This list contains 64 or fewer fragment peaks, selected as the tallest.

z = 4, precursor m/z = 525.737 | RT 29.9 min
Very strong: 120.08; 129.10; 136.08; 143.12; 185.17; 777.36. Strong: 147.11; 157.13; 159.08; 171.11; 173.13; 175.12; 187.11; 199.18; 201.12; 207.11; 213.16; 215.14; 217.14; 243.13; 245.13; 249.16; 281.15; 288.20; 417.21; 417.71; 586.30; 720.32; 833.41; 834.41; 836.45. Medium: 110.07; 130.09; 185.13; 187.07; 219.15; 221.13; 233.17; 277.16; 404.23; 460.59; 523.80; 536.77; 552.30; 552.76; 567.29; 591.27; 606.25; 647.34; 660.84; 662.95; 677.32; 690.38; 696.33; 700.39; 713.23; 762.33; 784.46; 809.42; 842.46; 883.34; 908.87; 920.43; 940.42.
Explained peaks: 110.07 [H immonium] | 120.08 [F immonium] | 129.10 [y1-18] | 130.09 [y1-17] | 143.12 [a2] | 147.11 [y1] | 171.11 [b2] | 552.76 [y9^2+] | 591.27 [y4] | 606.25 [y16^3+] | 662.95 [y18^3+] | 720.32 [y5]
Peptide candidates:
  LGIC(+57.02)GEHGGDPTSVEFC(+57.02)HK (probable)
Modified residues: carbamidomethylation on C4 and carbamidomethylation on C17; Calculated mass: 2098.9201 Da; Share of listed intensity explained: 24%; Bonds covered: 7 of 18; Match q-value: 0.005; Termini: one end was not made by the enzyme; Residues the ladder does not order: C4-D10, P11-V14, F16-H18

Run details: The sample: organism: mouse cecal microbiota; treatment: 100% U-13C glucose labelling; medium: deoxygenated M9 medium with 0.3 g/L sodium thioglycolate; setting: anaerobic incubation. Protease for the digest: trypsin. The fragmentation method was HCD, and the measurements were made on Orbitrap Fusion Lumos.